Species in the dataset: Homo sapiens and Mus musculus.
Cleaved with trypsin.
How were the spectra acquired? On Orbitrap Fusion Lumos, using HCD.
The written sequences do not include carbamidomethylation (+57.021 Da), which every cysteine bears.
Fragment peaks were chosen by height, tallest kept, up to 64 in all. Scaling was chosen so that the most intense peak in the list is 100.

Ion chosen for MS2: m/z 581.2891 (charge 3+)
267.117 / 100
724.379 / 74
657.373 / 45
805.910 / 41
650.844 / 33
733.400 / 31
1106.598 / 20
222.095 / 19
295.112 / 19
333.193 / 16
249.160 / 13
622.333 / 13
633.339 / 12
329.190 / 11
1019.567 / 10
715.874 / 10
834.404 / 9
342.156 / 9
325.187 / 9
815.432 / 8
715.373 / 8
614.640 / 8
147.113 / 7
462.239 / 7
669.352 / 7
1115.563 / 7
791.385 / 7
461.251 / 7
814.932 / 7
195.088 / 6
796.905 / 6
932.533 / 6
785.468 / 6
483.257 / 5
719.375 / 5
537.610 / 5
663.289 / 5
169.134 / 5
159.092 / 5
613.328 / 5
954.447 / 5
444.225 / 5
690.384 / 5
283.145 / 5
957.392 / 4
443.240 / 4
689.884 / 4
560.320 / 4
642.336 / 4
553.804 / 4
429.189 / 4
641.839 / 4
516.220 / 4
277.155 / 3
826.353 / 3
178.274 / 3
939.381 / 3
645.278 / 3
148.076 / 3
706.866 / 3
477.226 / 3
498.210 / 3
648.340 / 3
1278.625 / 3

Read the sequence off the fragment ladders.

Precursor: m/z 581.2891; charge: 3+; neutral mass: 1740.845 Da.

y fragments, read from the C-terminus, starting with one water and one proton (19.018):
y1 147.113: +128.095 = K
y2 333.193: +186.080 = W
y3 461.251: +128.058 = Q
y4 560.320: +99.069 = V
y5 657.373: +97.053 = P
y6 785.468: +128.095 = K
y7 932.533: +147.065 = F
y8 1019.567: +87.034 = S
y9 1106.598: +87.031 = S
Final y -> MH+: 635.25 = an unresolved gap

Here is the b series, read from the N-terminus and starting from a proton (1.007):
b2 295.112: +294.105 = a gap that may be F + M(+15.99), or M + Y (this step gives no order)
b(n) 957.392: +662.280 = an unresolved gap

Between the cleavages of b 295.112 and y 1106.598, by the precursor mass: 341.15 = an unresolved gap

That gives {294.105}{341.15}SSFKPVQWK; these steps do not settle the rest.

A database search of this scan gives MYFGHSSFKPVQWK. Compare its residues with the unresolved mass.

The gap of 294.105 is MY, calculated 294.104.
The gap of 341.15 is FGH, calculated 341.149.
Calculated mass 1740.845 Da; observed 1740.845 Da.

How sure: 99%
Peaks accounted for: 147.113 [y1]; 333.193 [y2]; 461.251 [y3]; 560.320 [y4]; 657.373 [y5]; 329.190 [y5^2+]; 785.468 [y6]; 932.533 [y7]; 1019.567 [y8]; 1106.598 [y9]; 553.804 [y9^2+]; 622.333 [y10^2+]; 650.844 [y11^2+]; 724.379 [y12^2+]; 483.257 [y12^3+]; 805.910 [y13^2+]; 537.610 [y13^3+]; 295.112 [b2]; 957.392 [b8]; 443.240 [y3-H2O]; 444.225 [y3-NH3]; 613.328 [y10-H2O^2+]; 641.839 [y11-H2O^2+]; 642.336 [y11-NH3^2+]; 715.373 [y12-H2O^2+]; 796.905 [y13-H2O^2+]; 939.381 [b8-H2O]; 267.117 [a2]; 195.088 [internal GH]; 325.187 [internal PVQ]; 342.156 [internal FGH]; 429.189 [internal FGHS]; 159.092 [immonium W]; 715.874 [y12-H2O^2+ isotope]